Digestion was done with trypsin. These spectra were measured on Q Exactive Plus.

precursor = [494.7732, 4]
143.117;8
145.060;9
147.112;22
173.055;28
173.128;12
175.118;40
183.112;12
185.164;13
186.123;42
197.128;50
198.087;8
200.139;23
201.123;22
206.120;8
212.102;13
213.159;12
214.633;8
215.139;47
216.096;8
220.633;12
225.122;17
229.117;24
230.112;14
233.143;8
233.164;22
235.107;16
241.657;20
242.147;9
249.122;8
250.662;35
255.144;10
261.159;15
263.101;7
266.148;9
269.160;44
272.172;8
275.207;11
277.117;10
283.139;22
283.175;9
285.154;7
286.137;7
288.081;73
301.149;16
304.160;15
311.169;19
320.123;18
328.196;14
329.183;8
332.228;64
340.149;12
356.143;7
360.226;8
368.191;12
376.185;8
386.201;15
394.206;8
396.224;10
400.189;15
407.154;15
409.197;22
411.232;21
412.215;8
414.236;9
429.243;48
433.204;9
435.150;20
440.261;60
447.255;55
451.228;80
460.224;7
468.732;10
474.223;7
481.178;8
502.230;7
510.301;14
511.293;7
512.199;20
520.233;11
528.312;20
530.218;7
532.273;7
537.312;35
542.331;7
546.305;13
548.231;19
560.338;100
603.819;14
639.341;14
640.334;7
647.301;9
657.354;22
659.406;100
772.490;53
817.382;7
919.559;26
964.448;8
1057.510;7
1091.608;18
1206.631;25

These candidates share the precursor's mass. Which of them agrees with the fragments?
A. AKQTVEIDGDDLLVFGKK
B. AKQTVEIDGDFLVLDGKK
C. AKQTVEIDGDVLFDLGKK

Answer: B, AKQTVEIDGDFLVLDGKK. Matches among the b and y ions: 15 for A, 19 for B and 16 for C.

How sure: very high
Annotation: 147.112 y1, 183.112 b2-17, 200.139 b2, 206.120 b4-18^2, 275.207 y2, 286.137 int(IDG), 288.081 int(DGD), 301.149 int(DGK), 311.169 b3-17, 320.123 int(GDF), 328.196 b3, 329.183 b6^2, 332.228 y3, 360.226 int(FLV), 376.185 int(DFL), 411.232 b4-18, 412.215 b4-17, 414.236 int(LDGK), 429.243 b4, 433.204 int(GDFL), 435.150 int(DGDF), 447.255 y4, 510.301 b5-18, 528.312 b5, 542.331 y5-18, 546.305 y10^2, 560.338 y5, 603.819 y11^2, 639.341 b6-18, 657.354 b6, 659.406 y6, 772.490 y7, 919.559 y8, 1057.510 b10, 1091.608 y10, 1206.631 y11